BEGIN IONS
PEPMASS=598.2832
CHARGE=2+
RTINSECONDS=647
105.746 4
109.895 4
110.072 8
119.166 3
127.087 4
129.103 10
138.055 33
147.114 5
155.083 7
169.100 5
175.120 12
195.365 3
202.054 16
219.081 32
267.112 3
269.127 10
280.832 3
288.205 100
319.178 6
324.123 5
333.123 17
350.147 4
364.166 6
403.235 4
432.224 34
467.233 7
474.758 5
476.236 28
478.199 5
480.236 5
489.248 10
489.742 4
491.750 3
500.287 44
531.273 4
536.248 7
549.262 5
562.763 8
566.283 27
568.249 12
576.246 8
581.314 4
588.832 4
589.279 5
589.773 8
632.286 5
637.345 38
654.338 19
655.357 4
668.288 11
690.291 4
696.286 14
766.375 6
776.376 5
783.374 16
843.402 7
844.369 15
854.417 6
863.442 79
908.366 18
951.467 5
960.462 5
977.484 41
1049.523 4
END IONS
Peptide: AM(ox)NPEHPDLR
Confidence: 0.99
Modifications: oxidation on M2; Molecular formula: C49H78N16O17S; Precursor error: +5.6 ppm; Matched intensity: 69%; From protein: Pyruvate:ferredoxin oxidoreductase (nifJ, A0A4P6HK05); Measured neutral mass: 1194.552 Da; Order taken from the database: P4-E5
Identified fragments:
  288.205 y2
  863.442 y7
  500.287 y4
  977.484 y8
  637.345 y5
  432.224 y7²⁺
  219.081 b2
  566.283 precursor-CH4SO²⁺
  908.366 b8
  333.123 b3
  844.369 b8-CH4SO
  696.286 b6
  175.120 y1
  668.288 a6
  489.248 y8²⁺
  269.127 b3-CH4SO
  110.072 imm(H)
  576.246 PEHPD internal
  589.773 precursor-NH3²⁺
  562.763 y9²⁺
  155.083 b2-CH4SO
  364.166 PEH internal
  319.178 y5²⁺
  589.279 precursor-H2O²⁺
  960.462 y8-NH3
  480.236 y8-H2O²⁺
  632.286 b6-CH4SO
  350.147 HPD internal
  403.235 y3
  267.112 EH internal

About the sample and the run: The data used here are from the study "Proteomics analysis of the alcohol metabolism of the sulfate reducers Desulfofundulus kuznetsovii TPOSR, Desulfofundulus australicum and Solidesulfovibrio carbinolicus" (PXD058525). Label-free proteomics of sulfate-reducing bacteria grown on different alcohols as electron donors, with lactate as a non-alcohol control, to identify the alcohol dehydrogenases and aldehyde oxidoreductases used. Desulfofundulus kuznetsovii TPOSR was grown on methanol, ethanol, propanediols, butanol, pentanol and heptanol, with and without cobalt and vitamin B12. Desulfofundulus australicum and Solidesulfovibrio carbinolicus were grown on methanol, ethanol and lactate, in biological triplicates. Sample details: material: cells; genotype: wild type; treatment: electron donor: methanol; dose: 20 mM; medium: sulfate basal medium with cobalt and vitamin B12; time: mid-exponential phase. The proteins were cleaved with trypsin. Run on Orbitrap Exploris 480, fragmented with HCD.